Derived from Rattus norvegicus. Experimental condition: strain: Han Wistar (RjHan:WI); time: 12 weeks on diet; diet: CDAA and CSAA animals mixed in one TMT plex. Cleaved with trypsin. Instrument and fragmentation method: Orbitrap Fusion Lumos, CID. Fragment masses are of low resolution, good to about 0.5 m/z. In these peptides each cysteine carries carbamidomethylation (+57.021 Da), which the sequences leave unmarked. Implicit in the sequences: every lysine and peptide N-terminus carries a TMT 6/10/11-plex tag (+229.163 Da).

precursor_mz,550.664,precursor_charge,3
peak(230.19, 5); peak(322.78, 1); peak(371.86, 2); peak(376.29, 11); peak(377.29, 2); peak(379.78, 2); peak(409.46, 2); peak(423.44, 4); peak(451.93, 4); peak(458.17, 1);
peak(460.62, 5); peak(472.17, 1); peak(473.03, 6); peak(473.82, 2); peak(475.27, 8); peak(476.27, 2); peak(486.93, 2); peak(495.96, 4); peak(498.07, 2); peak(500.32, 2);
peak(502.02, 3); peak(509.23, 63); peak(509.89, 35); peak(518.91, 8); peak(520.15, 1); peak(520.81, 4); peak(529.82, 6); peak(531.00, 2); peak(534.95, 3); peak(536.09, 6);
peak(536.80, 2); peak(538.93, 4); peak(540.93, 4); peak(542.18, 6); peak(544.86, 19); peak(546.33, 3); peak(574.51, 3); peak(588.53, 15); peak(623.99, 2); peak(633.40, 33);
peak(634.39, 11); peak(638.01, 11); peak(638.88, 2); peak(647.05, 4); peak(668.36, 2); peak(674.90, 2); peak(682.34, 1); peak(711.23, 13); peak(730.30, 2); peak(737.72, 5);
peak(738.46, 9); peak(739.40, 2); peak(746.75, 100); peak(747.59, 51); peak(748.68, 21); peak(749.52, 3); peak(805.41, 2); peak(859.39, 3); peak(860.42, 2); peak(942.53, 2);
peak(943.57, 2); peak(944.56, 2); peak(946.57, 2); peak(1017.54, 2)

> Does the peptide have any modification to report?
No.

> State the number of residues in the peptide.
11 amino acid residues.

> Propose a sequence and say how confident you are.
* GKGGSGDSAVK 99%

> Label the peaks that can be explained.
{"376.29": "y1", "377.29": "y1 iso1", "379.78": "b4^2", "423.44": "b5^2", "451.93": "b6^2", "509.23": "b7^2", "544.86": "parent-18^3", "546.33": "y3", "588.53": "b9^2", "633.40": "y4", "634.39": "y4 iso1", "638.01": "b10^2", "1017.54": "b7"}